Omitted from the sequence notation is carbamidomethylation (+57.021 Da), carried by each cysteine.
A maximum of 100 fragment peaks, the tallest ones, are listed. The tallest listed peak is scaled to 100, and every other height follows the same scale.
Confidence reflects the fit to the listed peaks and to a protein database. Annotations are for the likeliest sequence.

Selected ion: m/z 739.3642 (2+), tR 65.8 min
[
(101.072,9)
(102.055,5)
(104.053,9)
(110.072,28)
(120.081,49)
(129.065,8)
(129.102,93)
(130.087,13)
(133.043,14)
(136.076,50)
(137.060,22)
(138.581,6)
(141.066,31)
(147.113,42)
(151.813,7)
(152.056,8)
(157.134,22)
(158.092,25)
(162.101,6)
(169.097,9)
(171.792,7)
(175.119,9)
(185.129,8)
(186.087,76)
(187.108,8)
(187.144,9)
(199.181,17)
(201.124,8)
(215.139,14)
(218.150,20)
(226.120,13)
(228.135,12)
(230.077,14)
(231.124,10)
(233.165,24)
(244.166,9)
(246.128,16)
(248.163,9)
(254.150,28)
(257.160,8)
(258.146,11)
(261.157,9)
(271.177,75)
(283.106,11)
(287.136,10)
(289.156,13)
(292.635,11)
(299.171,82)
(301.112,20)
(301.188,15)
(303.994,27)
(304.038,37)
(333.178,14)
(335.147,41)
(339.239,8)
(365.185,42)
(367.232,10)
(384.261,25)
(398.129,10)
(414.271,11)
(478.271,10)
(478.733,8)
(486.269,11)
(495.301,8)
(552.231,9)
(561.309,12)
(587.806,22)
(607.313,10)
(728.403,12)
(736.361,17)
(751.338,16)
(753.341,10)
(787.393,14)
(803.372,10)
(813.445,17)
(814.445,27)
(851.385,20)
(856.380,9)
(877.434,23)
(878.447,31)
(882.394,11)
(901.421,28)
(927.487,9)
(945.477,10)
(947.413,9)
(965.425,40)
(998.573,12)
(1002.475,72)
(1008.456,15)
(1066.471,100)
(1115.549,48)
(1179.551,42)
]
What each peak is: 102.055 -> immonium E, 104.053 -> immonium M, 129.102 -> y1-H2O, 130.087 -> y1-NH3, 147.113 -> y1, 158.092 -> a3, 186.087 -> b3, 201.124 -> y2-NH3, 218.150 -> y2, 271.177 -> a4, 299.171 -> b4, 301.188 -> y3-CH4SO, 365.185 -> y3, 414.271 -> y4-CH4SO, 478.271 -> y4, 607.313 -> y5, 736.361 -> y6, 851.385 -> y7, 901.421 -> y8-CH4SO, 947.413 -> y8-H2O, 965.425 -> y8, 1002.475 -> y9-CH4SO, 1066.471 -> y9, 1179.551 -> y10
Sequence: GGAILTNDEELM(ox)AK
How sure: almost certain, 99%
Modified residues: oxidation on M12 | Chemical formula: C61H104N16O24S | Calculated mass: 1476.7130 Da | Backbone bonds with an ion: 11 of 13 | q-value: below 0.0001 | Source protein: Serine hydroxymethyltransferase (glyA, A0ABN0BBL3) | Residues: 233-246 | Taxon: Helicobacter cinaedi

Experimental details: The sample under study is from Helicobacter cinaedi CCUG 18818 = ATCC BAA-847. Bacterial cells lysed in SDS/urea, reduced with DTT, alkylated with iodoacetamide, trypsin digested, StageTip desalted; nanoLC on 50 cm C18 column, Q Exactive HF-X DDA top-15 HCD; Mascot and X! Tandem search. The sample: strain: ATCC BAA-847. The proteins had been digested by trypsin.